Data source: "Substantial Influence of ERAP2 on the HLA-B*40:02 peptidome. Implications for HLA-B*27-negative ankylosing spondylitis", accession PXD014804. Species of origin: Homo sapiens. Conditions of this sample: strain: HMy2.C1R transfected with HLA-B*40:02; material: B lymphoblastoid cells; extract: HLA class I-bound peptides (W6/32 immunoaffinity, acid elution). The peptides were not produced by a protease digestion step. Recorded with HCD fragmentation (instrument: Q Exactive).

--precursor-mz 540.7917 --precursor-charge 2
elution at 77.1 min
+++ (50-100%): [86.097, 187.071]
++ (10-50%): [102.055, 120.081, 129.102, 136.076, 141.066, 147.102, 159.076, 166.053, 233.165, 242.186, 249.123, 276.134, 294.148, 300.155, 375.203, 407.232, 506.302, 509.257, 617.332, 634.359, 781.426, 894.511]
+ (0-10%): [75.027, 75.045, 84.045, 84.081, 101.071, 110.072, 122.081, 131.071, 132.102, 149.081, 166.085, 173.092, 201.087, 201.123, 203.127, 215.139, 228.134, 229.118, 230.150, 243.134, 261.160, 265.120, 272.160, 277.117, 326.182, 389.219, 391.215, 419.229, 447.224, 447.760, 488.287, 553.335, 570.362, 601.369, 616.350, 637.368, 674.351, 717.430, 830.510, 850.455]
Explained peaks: E-18 immonium 84.045 | K-17 immonium 84.081 | L/I immonium 86.097 | Q immonium 101.071 | E immonium 102.055 | F immonium 120.081 | a2 159.076 | y1 166.053 | b2 187.071 | internal EL-28 215.139 | internal QV 228.134 | y2-64 230.150 | internal LF-28 233.165 | internal LK 242.186 | internal EL 243.134 | internal LF 261.160 | a3 272.160 | internal FQ 276.134 | y2 294.148 | b3 300.155 | internal FQV 375.203 | y3-18 389.219 | y6^2+ 391.215 | y3 407.232 | a4 419.229 | b4 447.224 | y7^2+ 447.760 | y4-18 488.287 | y4 506.302 | y5-64 570.362 | y5-17 617.332 | y5 634.359 | b6 674.351 | y6-64 717.430 | y6 781.426 | y7-64 830.510 | y7 894.511
Candidate sequences:
* GELFQVLKM(ox), near certain
PTMs: oxidation on M9
Formula: C49H81N11O14S
Theoretical neutral mass: 1079.5685 Da
Precursor error: +0.3 ppm
Bonds covered: 7 of 8
Observed mass: 1079.569 Da
Order not fixed by the main ion series: G1-E2